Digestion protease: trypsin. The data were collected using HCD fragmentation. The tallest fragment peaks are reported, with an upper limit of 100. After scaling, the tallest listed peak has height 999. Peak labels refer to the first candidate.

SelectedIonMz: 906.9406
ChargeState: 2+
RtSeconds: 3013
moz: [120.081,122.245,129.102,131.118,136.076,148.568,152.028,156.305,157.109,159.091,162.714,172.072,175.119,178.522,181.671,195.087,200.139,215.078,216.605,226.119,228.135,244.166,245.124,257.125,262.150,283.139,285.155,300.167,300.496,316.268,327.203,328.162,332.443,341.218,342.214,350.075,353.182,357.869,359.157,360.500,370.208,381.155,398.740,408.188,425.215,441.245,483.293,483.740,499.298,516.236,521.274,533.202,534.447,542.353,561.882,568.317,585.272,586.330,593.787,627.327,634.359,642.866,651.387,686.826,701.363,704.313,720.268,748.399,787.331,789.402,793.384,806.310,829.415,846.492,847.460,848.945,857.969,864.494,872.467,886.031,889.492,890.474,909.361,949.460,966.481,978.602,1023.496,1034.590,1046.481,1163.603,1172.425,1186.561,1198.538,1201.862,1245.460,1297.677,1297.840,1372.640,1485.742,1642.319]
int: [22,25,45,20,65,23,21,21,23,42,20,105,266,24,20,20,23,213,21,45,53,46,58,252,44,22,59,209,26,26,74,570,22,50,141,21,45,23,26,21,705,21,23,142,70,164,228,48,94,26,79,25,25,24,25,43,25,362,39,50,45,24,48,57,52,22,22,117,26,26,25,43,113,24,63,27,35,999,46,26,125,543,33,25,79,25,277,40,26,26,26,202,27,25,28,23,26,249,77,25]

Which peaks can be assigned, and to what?
- y1, 175.119
- y4, 499.298
- y5, 586.330
- y6, 701.363
- y7, 829.415
- y8, 966.481
- y8++, 483.740
- y9, 1023.496
- y10, 1186.561
- y10++, 593.787
- y11, 1372.640
- y11++, 686.826
- y12, 1485.742
- b2, 215.078
- b3, 328.162
- b4, 441.245
- b5, 627.327
- y1-H2O, 157.109
- y5-H2O, 568.317
- y8-NH3, 949.460
- y10-NH3++, 585.272
- a3, 300.167
- internal NLL, 341.218
- internal HQD, 381.155
- imm Y, 136.076
- imm W, 159.091

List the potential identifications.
{"[+43.0058]-GNLLWYGHQDSPQVR": "99%"}

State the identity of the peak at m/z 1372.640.
Ion: y11. m/z: 1372.640. Corresponds to the last 11 residues (WYGHQDSPQVR), charge 1+.

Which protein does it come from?
HAUS augmin-like complex subunit 5 (HAUS5, O94927), residues 61 to 75.

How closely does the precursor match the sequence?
-2.0 ppm, based on a calculated m/z of 906.9424.

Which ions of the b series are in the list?
b2, b3, b4 and b5.